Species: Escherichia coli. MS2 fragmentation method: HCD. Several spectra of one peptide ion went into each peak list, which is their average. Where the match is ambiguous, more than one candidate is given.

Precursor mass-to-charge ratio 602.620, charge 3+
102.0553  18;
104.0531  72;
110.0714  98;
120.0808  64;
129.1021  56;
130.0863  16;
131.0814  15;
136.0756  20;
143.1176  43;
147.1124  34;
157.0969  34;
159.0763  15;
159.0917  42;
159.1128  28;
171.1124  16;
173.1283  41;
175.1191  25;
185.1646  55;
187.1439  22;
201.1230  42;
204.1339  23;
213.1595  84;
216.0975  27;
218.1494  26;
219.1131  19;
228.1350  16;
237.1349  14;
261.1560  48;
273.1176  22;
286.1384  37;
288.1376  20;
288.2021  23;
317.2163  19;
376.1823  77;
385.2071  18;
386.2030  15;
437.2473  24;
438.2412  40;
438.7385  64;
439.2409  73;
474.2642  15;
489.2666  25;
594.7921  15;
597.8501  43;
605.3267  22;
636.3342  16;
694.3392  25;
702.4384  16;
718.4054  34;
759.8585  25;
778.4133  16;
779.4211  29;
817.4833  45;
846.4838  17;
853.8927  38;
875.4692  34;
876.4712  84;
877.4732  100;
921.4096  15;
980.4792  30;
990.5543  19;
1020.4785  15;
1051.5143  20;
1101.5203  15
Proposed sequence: VGMMAGAHAASWFIN(deam)GGK
Reliability: 0.99
Formula: C80H120N22O22S2 | Explained intensity: 38% | Backbone bonds with an ion: 13 of 17 | Source protein: Uncharacterized electron transport protein YkgF (ykgF, P77536) | Organism: Escherichia coli | Order not shown by the fragments: A5-A7, A10-W12
Matched peaks:
102.0553  18 = none;
104.0531  72 = imm(M);
110.0714  98 = imm(H);
120.0808  64 = imm(F);
129.1021  56 = a2;
130.0863  16 = y1-NH3;
131.0814  15 = y3^2+;
136.0756  20 = none;
143.1176  43 = none;
147.1124  34 = y1;
157.0969  34 = b2;
159.0763  15 = none;
159.0917  42 = imm(W);
159.1128  28 = none;
171.1124  16 = none;
173.1283  41 = none;
175.1191  25 = none;
185.1646  55 = none;
187.1439  22 = none;
201.1230  42 = none;
204.1339  23 = y2;
213.1595  84 = none;
216.0975  27 = none;
218.1494  26 = none;
219.1131  19 = none;
228.1350  16 = none;
237.1349  14 = none;
261.1560  48 = y3;
273.1176  22 = none;
286.1384  37 = int(IN(deam)G);
288.1376  20 = b3;
288.2021  23 = none;
317.2163  19 = none;
376.1823  77 = y4;
385.2071  18 = none;
386.2030  15 = none;
437.2473  24 = none;
438.2412  40 = none;
438.7385  64 = none;
439.2409  73 = none;
474.2642  15 = none;
489.2666  25 = y5;
594.7921  15 = y11^2+;
597.8501  43 = none;
605.3267  22 = none;
636.3342  16 = y6;
694.3392  25 = y14^2+;
702.4384  16 = none;
718.4054  34 = none;
759.8585  25 = y15^2+;
778.4133  16 = none;
779.4211  29 = none;
817.4833  45 = none;
846.4838  17 = none;
853.8927  38 = y17^2+;
875.4692  34 = none;
876.4712  84 = none;
877.4732  100 = none;
921.4096  15 = none;
980.4792  30 = y9;
990.5543  19 = none;
1020.4785  15 = none;
1051.5143  20 = y10;
1101.5203  15 = none